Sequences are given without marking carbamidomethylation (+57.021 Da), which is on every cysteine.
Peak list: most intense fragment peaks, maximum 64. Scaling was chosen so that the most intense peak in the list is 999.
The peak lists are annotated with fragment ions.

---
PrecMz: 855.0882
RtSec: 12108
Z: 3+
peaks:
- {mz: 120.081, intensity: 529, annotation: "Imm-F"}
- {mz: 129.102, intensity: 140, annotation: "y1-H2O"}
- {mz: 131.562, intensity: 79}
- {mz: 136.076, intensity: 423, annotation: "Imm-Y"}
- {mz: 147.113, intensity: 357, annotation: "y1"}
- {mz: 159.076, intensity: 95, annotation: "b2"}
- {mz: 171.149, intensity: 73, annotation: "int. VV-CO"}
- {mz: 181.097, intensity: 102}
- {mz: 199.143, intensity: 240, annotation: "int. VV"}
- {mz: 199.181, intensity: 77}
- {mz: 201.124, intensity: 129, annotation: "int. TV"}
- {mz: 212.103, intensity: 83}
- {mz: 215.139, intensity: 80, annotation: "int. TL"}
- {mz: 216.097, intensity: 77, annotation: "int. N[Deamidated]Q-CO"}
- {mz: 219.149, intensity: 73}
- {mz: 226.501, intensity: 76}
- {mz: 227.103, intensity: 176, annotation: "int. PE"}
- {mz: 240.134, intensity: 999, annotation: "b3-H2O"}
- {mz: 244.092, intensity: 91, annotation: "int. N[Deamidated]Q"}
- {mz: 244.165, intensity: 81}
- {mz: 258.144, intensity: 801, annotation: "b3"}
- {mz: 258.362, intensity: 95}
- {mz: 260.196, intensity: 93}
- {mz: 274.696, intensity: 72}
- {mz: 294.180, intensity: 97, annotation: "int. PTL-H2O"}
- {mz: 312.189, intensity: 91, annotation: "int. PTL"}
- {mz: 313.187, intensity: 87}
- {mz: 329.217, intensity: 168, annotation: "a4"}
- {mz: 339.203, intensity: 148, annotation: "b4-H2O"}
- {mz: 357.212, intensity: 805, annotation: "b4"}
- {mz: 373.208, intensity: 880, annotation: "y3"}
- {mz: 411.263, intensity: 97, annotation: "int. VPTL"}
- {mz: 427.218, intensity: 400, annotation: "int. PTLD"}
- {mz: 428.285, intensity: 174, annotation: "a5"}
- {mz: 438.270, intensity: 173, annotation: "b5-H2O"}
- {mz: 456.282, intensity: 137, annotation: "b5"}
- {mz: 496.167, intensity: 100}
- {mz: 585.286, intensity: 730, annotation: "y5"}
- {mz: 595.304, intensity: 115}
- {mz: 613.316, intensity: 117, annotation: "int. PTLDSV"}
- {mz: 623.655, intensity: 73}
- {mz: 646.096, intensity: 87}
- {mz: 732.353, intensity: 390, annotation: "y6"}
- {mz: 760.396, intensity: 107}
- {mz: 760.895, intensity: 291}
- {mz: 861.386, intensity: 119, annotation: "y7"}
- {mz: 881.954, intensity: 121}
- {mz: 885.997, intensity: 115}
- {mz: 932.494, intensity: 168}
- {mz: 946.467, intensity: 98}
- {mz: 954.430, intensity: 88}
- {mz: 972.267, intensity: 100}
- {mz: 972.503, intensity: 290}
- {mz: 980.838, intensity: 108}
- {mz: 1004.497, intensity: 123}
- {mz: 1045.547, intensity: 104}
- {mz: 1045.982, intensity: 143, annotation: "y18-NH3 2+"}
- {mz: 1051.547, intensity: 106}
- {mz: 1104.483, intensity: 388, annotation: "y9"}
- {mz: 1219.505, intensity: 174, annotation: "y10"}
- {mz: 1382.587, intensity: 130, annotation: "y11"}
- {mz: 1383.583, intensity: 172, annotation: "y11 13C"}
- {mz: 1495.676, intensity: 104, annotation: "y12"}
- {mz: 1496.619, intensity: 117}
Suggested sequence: GTVVVPTLDSVLYDN[Deamidated]QEFPDPEK (prob. 0.70); GTVVVPTLDSVLYDNQ[Deamidated]EFPDPEK (prob. 0.25)
Source protein: Cytochrome P450 2E1 (CYP2E1, P05181)

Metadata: Species sampled: Homo sapiens. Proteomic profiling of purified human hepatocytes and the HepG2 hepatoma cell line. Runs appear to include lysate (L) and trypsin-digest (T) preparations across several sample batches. Digested with trypsin. Fragmentation used: HCD.